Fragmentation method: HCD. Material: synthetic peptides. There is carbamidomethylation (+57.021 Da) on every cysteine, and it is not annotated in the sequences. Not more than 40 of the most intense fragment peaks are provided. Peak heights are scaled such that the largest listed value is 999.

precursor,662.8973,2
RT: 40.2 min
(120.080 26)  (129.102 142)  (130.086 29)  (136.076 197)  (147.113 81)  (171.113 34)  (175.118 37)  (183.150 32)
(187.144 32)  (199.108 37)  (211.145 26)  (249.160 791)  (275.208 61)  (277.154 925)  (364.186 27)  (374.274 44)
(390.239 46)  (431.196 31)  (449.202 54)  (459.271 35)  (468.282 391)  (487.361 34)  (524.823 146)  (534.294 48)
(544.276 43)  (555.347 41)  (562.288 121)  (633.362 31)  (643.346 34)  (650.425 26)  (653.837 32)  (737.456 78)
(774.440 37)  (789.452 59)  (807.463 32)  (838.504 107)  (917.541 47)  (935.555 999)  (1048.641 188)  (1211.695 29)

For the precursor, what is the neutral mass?
Mass (neutral) 1323.780 Da, computed as (m/z − 1.00728) × 2.

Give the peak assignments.
y1 147.113, y2 275.208, y3 374.274, y4 487.361, y5 650.425, y6 737.456, y7 838.504, y8 935.555, y8++ 468.282, y9 1048.641, y9++ 524.823, y10 1211.695, b2 277.154, b3 390.239, y1-H2O 129.102, y1-NH3 130.086, y8-H2O 917.541, y8-H2O++ 459.271, a2 249.160, PT-CO internal 171.113, LP-CO internal 183.150, PT internal 199.108, LP internal 211.145, SYL internal 364.186, PTSY internal 449.202, PTSYL internal 562.288, Imm-Y 136.076

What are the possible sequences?
#1 LYLPTSYLVKK [99%]